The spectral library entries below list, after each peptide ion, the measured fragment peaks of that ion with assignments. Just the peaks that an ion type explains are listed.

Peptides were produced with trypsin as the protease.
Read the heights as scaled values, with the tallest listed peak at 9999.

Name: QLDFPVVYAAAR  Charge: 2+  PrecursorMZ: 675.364
101.071 ... 951 <a1>
120.081 ... 7441 <imm. F>
136.075 ... 719 <imm. Y>
158.092 ... 140 <y1-NH3>
169.134 ... 2171 <PV-CO internal>
175.119 ... 1098 <y1>
197.128 ... 3974 <PV internal>
214.155 ... 3364 <a2>
224.139 ... 1178 <b2-H2O>
225.123 ... 1576 <b2-NH3>
235.107 ... 460 <YA internal>
242.150 ... 1138 <b2>
246.155 ... 183 <y2>
296.197 ... 784 <PVV internal>
317.193 ... 187 <y3>
339.166 ... 3181 <b3-H2O>
340.147 ... 1522 <b3-NH3>
357.177 ... 1262 <b3>
388.230 ... 709 <y4>
476.250 ... 154 <a4>
486.234 ... 909 <b4-H2O>
487.223 ... 486 <b4-NH3>
504.244 ... 147 <b4>
551.293 ... 2062 <y5>
650.363 ... 2756 <y6>
749.428 ... 1194 <y7>
846.483 ... 9999 <y8>
993.548 ... 2073 <y9>
1108.580 ... 3371 <y10>
Confidence: very high, 99%